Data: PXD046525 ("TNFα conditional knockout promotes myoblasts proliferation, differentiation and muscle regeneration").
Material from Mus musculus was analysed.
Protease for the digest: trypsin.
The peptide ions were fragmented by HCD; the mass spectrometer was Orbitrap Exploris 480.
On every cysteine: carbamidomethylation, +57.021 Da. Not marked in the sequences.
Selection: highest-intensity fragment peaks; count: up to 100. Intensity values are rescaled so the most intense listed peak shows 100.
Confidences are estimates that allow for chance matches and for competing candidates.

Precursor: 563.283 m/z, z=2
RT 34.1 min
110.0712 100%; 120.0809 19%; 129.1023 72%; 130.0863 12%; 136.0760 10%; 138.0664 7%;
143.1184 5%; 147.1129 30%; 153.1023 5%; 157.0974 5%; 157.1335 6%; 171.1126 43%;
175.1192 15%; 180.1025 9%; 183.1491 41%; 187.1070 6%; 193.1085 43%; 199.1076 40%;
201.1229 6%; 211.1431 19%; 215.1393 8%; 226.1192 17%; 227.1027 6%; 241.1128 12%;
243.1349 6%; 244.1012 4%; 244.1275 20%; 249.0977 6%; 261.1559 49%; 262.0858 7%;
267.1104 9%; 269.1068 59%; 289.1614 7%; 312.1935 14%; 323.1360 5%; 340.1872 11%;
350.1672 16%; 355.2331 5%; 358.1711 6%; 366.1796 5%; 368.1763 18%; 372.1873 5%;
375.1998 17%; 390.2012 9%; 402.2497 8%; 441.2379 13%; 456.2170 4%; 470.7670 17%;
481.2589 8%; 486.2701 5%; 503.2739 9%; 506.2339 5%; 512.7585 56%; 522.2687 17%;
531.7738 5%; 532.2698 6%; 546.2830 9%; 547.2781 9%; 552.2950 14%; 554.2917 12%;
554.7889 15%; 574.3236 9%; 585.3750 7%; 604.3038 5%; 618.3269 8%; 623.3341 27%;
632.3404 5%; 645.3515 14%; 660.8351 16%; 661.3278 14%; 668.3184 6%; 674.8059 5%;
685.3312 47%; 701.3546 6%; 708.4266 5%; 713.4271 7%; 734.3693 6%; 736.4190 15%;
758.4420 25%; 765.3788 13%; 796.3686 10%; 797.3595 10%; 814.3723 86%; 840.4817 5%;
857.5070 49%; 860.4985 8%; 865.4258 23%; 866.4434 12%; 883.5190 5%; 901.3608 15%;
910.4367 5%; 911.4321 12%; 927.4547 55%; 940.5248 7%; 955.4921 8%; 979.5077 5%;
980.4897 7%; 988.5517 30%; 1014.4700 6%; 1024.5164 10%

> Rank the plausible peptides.
  TPIEYFNNK | firm

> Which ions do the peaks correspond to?
mz,ion
814.3723,y6
129.1023,y1-H2O
512.7585,y8++
927.4547,y7
261.1559,y2
685.3312,y5
171.1126,a2
199.1076,b2
147.1129,y1
865.4258,b7
244.1275,y2-NH3
120.0809,Imm-F
375.1998,y3
522.2687,y4
312.1935,b3
441.2379,b4
130.0863,y1-NH3
340.1872,PIE internal
136.0760,Imm-Y
1024.5164,y8
796.3686,y6-H2O
797.3595,y6-NH3
358.1711,y3-NH3
604.3038,b5
910.4367,y7-NH3

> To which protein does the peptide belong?
Unconventional myosin-If (Myo1f, P70248), residues 434 to 442; it is shared, with other genes numbering 1.

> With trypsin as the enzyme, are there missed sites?
No missed sites.

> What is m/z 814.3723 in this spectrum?
The peak at m/z 814.3723 comes from y6, that is, the last 6 residues (EYFNNK), charge 1+.

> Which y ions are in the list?
y1, y2, y3, y4, y5, y6, y7 and y8.